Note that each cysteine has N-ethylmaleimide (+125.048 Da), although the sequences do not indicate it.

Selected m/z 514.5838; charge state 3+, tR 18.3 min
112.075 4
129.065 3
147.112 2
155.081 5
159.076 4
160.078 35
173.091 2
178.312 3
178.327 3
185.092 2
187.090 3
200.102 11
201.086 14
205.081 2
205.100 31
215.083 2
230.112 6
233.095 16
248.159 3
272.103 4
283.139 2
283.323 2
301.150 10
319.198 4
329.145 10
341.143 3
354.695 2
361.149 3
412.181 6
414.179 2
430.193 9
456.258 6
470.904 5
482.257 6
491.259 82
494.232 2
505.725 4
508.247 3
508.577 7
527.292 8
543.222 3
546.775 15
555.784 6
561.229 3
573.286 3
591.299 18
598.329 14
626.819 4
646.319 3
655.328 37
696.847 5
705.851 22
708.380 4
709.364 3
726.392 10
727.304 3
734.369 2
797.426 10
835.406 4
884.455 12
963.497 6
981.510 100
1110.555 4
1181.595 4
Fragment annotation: 147.112 y1 +K, 248.159 y2 +T, 319.198 y3 +A, 456.258 y4 +H, 527.292 y5 +A, 598.329 y6 +A, 726.392 y7 +Q, 797.426 y8 +A, 884.455 y9 +S, 981.510 y10 +P, 491.259 y10^2+, 1110.555 y11 +E, 555.784 y11^2+, 1181.595 y12 +A, 591.299 y12^2+, 626.819 y13^2+ +A, 655.328 y14^2+ +G, 705.851 y15^2+ +T, 470.904 y15^3+, 233.095 b2 +MT, 361.149 b4 +GA, 561.229 b6 +AE, 708.380 y7-H2O, 709.364 y7-NH3, 354.695 y7-H2O^2+, 963.497 y10-H2O, 482.257 y10-H2O^2+, 546.775 y11-H2O^2+, 646.319 y14-H2O^2+, 696.847 y15-H2O^2+, 215.083 b2-H2O, 272.103 b3-H2O, 414.179 b5-H2O, 543.222 b6-H2O, 727.304 b8-H2O, 205.100 a2, 508.577 prec-H2O^3+, 129.065 int(GA), 155.081 int(AT-H2O), 159.076 int(TG), 173.091 int(AT), 185.092 int(PS), 200.102 int(AQ), 201.086 int(AE), 230.112 int(TGA), 301.150 int(TGAA), 329.145 int(GAAE)
Likeliest peptide: MTGAAEPSAQAAHATK, probability 0.99
Mods: none
Precursor neutral mass: 1540.730 Da
Residues whose order the peaks leave open: none

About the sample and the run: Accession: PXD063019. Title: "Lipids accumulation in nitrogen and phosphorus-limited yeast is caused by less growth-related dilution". The study's record names Yarrowia lipolytica and Rhodotorula toruloides. Cleavage enzyme: trypsin. Ion dissociation was performed by HCD.